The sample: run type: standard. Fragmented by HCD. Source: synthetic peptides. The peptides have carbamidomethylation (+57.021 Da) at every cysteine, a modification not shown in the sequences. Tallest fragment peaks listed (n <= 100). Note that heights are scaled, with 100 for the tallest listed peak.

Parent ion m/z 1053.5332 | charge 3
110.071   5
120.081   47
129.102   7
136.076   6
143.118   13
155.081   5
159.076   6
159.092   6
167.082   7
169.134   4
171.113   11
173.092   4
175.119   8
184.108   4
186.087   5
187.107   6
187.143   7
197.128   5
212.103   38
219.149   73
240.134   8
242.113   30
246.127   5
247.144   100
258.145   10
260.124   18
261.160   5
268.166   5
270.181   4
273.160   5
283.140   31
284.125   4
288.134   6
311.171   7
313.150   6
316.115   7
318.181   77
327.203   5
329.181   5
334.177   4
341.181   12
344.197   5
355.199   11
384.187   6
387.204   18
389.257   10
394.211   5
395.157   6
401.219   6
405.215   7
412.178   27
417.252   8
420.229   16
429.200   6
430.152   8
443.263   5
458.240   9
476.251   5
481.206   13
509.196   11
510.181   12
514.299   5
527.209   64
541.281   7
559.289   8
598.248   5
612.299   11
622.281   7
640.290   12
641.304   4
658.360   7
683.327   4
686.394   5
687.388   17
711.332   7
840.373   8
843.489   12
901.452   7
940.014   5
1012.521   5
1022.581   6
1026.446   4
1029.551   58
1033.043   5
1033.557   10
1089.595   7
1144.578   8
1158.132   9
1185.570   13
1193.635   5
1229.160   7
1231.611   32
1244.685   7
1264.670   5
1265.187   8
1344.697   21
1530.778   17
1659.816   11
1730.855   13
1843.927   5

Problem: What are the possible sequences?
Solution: FVAVSATIPNAEDIAEWLSDGERPAVCLK (prob. 99%)

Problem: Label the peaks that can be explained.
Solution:
mz,ion
120.08,imm F
129.10,y1-H2O+
143.12,int. VA-CO
155.08,int. AT-H2O
159.08,int. SA
159.09,imm W
171.11,int. VA
173.09,int. AT
184.11,int. PN-CO
186.09,int. NA
187.11,int. VS
212.10,int. PN
219.15,a2+
240.13,int. AVS-H2O
242.11,int. SAT-H2O
247.14,b2+
258.15,int. AVS
260.12,int. SAT
268.17,int. PAV
270.18,int. VAV
283.14,int. PNA
316.12,int. AED
318.18,b3+
329.18,int. AVSA
344.20,y6++
387.20,int. WLS
389.26,a4+
417.25,b4+
420.23,y3+
429.20,int. AEDI
527.21,int. PNAED
541.28,int. PAVCL
640.29,int. PNAEDI
658.36,b7-H2O+
687.39,y6+
843.49,y7+
1012.52,y9-NH3+
1029.55,y9+
1144.58,y10+
1185.57,y21++
1231.61,y11+
1344.70,y12+
1530.78,y13+
1659.82,y14+
1730.86,y15+
1843.93,y16+

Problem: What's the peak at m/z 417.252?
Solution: m/z 417.252, ion b4+, the first 4 residues (FVAV), charge 1+.

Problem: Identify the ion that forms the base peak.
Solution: The m/z 247.144 peak is b2+, meaning the first 2 residues (FV), charge 1+.